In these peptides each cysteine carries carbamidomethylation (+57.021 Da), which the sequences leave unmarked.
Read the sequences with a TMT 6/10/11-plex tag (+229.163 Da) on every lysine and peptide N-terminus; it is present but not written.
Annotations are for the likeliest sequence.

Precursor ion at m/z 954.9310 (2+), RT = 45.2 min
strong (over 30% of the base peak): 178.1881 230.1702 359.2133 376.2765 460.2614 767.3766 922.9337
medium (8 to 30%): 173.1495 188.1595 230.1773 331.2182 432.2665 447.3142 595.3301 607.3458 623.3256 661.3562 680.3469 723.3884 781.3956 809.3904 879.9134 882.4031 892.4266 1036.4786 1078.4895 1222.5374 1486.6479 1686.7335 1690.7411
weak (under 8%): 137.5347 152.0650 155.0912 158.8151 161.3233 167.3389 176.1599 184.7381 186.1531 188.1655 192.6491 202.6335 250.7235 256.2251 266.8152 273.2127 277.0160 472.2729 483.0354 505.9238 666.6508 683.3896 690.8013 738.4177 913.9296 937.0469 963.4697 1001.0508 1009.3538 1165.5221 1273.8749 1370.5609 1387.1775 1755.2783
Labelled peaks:
p-CH4SO^2: 922.9337
whole tag: 230.1702
y4: 767.3766
b1: 359.2133
b2: 460.2614
y1: 376.2765
b5: 809.3904
a1: 331.2182
a5: 781.3956
b8-CH4SO: 1078.4895
a3: 595.3301
b4: 680.3469
b3: 623.3256
y5: 882.4031
y9-CH4SO: 1222.5374
y2: 447.3142
a2: 432.2665
b6-CH4SO: 892.4266
y7-CH4SO: 1036.4786
y3: 607.3458
y11-CH4SO: 1486.6479
y8-CH4SO: 1165.5221
b7-CH4SO: 963.4697
Proposed sequence: ETYGEM[Oxidation]ADCCAK (confident)
Chemical formula: C72[13C]8H127N17[15N]2O28S3
Monoisotopic mass: 1907.8469 Da
Backbone bonds with an ion: 10 of 11
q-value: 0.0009
Protein: Albumin (ALB, P02768)
Protein's organism: Homo sapiens
Observed mass: 1907.847 Da

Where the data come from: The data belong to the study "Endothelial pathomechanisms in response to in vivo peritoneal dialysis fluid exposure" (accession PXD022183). The sample is from Homo sapiens. The enzyme used for digestion was trypsin. Acquired on Q Exactive with HCD.